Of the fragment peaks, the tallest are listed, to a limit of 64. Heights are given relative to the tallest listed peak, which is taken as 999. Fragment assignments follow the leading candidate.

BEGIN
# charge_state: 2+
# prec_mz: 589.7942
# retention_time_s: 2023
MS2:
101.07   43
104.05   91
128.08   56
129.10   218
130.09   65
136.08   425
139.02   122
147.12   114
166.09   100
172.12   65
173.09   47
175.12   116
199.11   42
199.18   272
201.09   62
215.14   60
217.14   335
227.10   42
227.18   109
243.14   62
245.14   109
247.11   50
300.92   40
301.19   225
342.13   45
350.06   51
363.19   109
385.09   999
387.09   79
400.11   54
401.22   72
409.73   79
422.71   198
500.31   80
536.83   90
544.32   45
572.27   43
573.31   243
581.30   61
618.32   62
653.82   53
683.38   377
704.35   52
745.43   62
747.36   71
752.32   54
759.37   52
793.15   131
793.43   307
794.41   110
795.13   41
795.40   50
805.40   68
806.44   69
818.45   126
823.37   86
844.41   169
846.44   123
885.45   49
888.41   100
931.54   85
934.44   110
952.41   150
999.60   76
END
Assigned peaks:
- 175.12: y1+ +R
- 752.32: y6+
- 823.37: y7+ +A
- 952.41: y8+ +E
- 227.18: b2+ +LI
- 759.37: y7-CH4SO+
- 888.41: y8-CH4SO+
- 199.18: a2+
- 104.05: M immonium
Matches:
- LIEAGM(+15.99)NVC(+57.02)R, probability 0.80
- LIESGMNVC(+57.02)R, probability 0.10
Observed mass: 1177.574 Da

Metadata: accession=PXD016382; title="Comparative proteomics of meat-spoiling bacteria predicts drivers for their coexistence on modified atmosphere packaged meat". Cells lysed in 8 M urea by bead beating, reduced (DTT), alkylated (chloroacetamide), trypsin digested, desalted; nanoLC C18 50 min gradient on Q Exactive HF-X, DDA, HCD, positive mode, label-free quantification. Conditions of this sample: material: bacterial cells; medium: meat simulation medium; time: exponential growth phase. Proteins were proteolysed with trypsin. Measured on Q Exactive HF-X (HCD).